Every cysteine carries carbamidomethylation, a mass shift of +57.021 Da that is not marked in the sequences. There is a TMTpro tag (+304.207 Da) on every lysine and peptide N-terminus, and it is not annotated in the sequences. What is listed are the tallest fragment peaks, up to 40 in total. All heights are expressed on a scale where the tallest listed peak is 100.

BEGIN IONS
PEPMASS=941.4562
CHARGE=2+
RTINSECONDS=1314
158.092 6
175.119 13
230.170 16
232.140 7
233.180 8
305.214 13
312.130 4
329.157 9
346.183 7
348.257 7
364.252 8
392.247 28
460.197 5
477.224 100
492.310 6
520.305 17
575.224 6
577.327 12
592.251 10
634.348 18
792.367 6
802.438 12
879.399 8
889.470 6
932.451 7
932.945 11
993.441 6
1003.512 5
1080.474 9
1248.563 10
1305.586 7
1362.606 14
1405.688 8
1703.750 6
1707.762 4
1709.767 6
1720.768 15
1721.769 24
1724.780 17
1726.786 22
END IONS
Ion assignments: 175.119 is y1; 232.140 is y2; 346.183 is y3; 477.224 is y4; 592.251 is y5; 792.367 is y7; 879.399 is y8; 993.441 is y9; 1080.474 is y10; 1248.563 is y12; 1305.586 is y13; 1362.606 is y14; 392.247 is b1; 520.305 is b2; 577.327 is b3; 634.348 is b4; 802.438 is b6; 889.470 is b7; 1003.512 is b8; 1405.688 is b12; 158.092 is y1-NH3; 329.157 is y3-NH3; 460.197 is y4-NH3; 575.224 is y5-NH3; 364.252 is a1; 492.310 is a2; 932.451 is prec-H2O^2; 932.945 is prec-NH3^2; 305.214 is intact tag
Peptide call: SQGGPASNSSLDMNGR - confident, 99%
Modifications: only the fixed ones; Molecular formula: C68[13C]7H125N23[15N]2O29S; Monoisotopic mass: 1880.8971 Da; Precursor error: +0.4 ppm; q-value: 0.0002; Protein's organism: Rattus norvegicus; Observed mass: 1880.898 Da; Residues the ladder does not order: P5-A6, S10-L11

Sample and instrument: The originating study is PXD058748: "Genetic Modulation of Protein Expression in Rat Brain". Sample from Rattus norvegicus. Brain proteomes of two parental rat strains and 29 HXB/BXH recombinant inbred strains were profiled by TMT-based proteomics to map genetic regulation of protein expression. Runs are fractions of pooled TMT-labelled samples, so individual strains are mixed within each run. Sample details: material: whole brain. Proteins were proteolysed with trypsin. MS instrument: Orbitrap Fusion | fragmentation: HCD.